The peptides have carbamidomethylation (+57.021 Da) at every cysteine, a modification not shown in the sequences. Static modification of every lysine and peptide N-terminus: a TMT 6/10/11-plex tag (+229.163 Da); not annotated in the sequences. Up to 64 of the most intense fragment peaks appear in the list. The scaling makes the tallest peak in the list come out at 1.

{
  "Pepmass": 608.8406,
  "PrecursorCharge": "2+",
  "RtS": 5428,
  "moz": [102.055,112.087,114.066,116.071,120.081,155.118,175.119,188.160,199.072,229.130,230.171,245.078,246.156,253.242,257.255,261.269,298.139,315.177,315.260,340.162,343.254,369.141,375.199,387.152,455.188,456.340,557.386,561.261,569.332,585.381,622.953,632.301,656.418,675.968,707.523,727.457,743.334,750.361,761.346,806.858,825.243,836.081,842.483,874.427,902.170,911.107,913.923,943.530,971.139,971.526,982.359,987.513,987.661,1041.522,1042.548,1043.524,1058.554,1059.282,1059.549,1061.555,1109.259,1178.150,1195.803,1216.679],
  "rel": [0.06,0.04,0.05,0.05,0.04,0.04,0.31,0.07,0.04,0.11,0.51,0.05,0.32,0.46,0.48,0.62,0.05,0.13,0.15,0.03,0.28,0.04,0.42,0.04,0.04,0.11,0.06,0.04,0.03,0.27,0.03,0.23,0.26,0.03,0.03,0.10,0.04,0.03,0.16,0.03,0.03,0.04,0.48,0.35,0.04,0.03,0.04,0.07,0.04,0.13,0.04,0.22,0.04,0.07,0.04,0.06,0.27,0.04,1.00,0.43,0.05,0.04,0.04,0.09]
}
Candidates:
  LIEAADEAR 0.99
Mods: only the fixed ones
Theoretical neutral mass: 1215.6662 Da
Explained intensity: 49%
Bond coverage: 8 of 8
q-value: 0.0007
Order not fixed by the main ion series: none
Annotated peaks: 102.055 [E immonium], 112.087 [R-NH3 immonium], 175.119 [y1], 229.130 [y2-NH3], 230.171 [whole tag], 245.078 [internal-DE], 246.156 [y2], 315.260 [a1], 343.254 [b1], 375.199 [y3], 387.152 [internal-EAAD], 456.340 [b2], 557.386 [a3], 561.261 [y5], 585.381 [b3], 632.301 [y6], 656.418 [b4], 727.457 [b5], 743.334 [y7-H2O], 761.346 [y7], 842.483 [b6], 874.427 [y8], 943.530 [a7], 971.526 [b7], 1216.679 [precursor]

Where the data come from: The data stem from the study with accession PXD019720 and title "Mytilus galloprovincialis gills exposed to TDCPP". The sample comes from Mytilus galloprovincialis. The proteins were cleaved with trypsin. The spectra were recorded on LTQ Orbitrap Elite.